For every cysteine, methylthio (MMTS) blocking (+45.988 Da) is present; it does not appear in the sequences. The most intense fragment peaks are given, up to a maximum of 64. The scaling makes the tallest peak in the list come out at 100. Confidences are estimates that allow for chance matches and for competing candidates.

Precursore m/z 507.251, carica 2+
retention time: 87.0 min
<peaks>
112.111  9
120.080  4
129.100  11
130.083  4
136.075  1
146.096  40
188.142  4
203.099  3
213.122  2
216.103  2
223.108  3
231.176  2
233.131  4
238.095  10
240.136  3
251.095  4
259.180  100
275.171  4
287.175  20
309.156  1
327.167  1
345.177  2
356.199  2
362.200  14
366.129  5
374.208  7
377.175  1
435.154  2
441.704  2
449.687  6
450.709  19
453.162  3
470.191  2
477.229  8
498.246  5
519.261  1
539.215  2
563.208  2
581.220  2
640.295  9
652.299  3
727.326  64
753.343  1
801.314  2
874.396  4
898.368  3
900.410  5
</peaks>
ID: (+26)-LFSYDSQK
ID confidence: 65%
Other candidates: something else [35%]
Measured neutral mass: 1012.487 Da
Fragment matches: y2 (275.171), y3 (362.200), y4 (477.229), y5 (640.295), y6 (727.326), y7 (874.396), b2 (287.175), b3 (374.208), b5 (652.299), y3-NH3 (345.177), b3-H2O (356.199), b4-H2O (519.261), a1 (112.111), a2 (259.180), p-H2O++ (498.246), internal SYD (366.129), internal SYDS (453.162), immonium F (120.080), immonium Y (136.075)

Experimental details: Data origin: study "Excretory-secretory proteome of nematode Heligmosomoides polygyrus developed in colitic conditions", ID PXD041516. Sample source (organism): Heligmosomoides polygyrus bakeri. Experimental condition: material: excretory-secretory products; time: L4 stage (6 days post infection). Digestion of the proteins employed trypsin. MS/MS acquired on LTQ Orbitrap Elite.